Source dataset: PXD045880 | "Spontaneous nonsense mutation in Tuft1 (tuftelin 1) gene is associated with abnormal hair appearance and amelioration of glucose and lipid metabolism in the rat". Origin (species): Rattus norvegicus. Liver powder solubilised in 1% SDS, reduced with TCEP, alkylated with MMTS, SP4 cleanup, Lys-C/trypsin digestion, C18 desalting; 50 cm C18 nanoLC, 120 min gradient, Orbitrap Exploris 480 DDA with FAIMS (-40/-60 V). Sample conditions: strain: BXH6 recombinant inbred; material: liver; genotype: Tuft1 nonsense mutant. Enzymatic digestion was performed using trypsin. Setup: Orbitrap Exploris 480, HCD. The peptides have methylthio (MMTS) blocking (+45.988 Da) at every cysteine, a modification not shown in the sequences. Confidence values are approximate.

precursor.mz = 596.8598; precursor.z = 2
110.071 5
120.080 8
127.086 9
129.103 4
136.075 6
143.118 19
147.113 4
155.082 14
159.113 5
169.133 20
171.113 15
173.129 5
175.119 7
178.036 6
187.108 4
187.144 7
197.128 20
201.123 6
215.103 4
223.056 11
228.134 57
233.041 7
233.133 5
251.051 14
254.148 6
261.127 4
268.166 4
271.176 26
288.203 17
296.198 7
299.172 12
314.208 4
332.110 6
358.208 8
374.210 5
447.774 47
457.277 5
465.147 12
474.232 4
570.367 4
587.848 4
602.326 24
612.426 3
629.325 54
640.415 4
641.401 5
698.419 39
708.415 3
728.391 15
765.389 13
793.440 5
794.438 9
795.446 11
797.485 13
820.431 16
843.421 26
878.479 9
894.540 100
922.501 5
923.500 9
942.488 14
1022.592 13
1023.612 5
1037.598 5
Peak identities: 127.086 -> int GP-28, 129.103 -> y1-18, 143.118 -> a2, 147.113 -> y1, 155.082 -> int GP, 169.133 -> int PV-28, 171.113 -> b2, 197.128 -> int PV, 228.134 -> b3, 254.148 -> int PVG, 268.166 -> int APV, 271.176 -> a4, 299.172 -> b4, 358.208 -> y4, 447.774 -> y10^2+, 457.277 -> y5, 587.848 -> p-18^2+, 641.401 -> y7, 698.419 -> y8, 797.485 -> y9, 894.540 -> y10, 1022.592 -> y12
Leading candidate: GLGAPVGALVGGPK, 99%
Chemical formula: C54H93N15O15
Precursor mass error: +6.3 ppm
Explained intensity: 53%
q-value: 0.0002
Protein match: Threonine aldolase 1 (Tha1, M0R6H1)
Protein's organism: Rattus norvegicus
Neutral mass: 1191.705 Da
Order taken from the database: G1-L2, A8-L9, G11-P13
Apparently also in the isolation window: CTVDVPEDLR (2+), giving 175.119 -> y1, 251.051 -> b2, 288.203 -> y2, 465.147 -> b4, 629.325 -> y5, 728.391 -> y6, 843.421 -> y7, 942.488 -> y8